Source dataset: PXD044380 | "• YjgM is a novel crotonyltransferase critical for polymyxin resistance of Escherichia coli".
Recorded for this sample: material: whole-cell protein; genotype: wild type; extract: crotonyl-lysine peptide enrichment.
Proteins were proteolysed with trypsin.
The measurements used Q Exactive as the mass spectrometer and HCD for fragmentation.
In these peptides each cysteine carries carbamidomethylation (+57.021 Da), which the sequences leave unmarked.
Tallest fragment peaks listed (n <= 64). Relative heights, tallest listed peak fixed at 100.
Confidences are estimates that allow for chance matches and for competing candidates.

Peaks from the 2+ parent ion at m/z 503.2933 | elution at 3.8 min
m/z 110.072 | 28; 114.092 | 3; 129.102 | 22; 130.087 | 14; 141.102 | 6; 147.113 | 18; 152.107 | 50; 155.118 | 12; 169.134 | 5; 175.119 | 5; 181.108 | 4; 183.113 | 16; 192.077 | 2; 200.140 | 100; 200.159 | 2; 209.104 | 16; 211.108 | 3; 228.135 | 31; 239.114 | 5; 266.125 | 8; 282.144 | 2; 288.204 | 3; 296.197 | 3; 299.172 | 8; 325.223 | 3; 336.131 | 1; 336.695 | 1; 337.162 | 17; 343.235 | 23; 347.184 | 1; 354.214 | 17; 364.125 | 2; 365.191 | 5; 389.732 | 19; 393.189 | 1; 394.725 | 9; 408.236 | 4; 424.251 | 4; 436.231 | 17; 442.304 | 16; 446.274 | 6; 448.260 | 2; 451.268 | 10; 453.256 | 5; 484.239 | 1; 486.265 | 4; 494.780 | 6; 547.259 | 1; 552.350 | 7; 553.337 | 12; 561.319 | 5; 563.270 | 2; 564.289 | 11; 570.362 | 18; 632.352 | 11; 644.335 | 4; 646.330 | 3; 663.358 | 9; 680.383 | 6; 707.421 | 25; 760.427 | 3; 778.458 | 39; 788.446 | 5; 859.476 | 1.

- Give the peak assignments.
  147.113	y1 +K
343.235	y2 +K[+68.0262]
442.304	y3 +V
570.362	y4 +Q
707.421	y5 +H
354.214	y5++
778.458	y6 +A
389.732	y6++
446.274	y7++ +I
228.135	b2 +NI
299.172	b3 +A
436.231	b4 +H
564.289	b5 +Q
663.358	b6 +V
859.476	b7 +K[+68.0262]
129.102	y1-H2O
130.087	y1-NH3
325.223	y2-H2O
552.350	y4-H2O
553.337	y4-NH3
211.108	b2-NH3
282.144	b3-NH3
547.259	b5-NH3
646.330	b6-NH3
200.140	a2
408.236	a4
494.780	precursor-NH3++
181.108	internal-AH-CO
209.104	internal-AH
266.125	internal-HQ
296.197	internal-VK[+68.0262]
337.162	internal-AHQ
365.191	internal-HQV
561.319	internal-HQVK[+68.0262]
110.072	imm. H

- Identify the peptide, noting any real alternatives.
  NIAHQVK[+68.0262]K
Reliability: 0.90
Competing matches: none in contention

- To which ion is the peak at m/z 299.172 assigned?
  That's b3 at m/z 299.172, in other words the first 3 residues (NIA), charge 1+.

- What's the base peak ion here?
  You are looking at a2 at m/z 200.140, which corresponds to the first 2 residues (NI), charge 1+, minus CO.

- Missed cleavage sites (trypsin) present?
  No, none.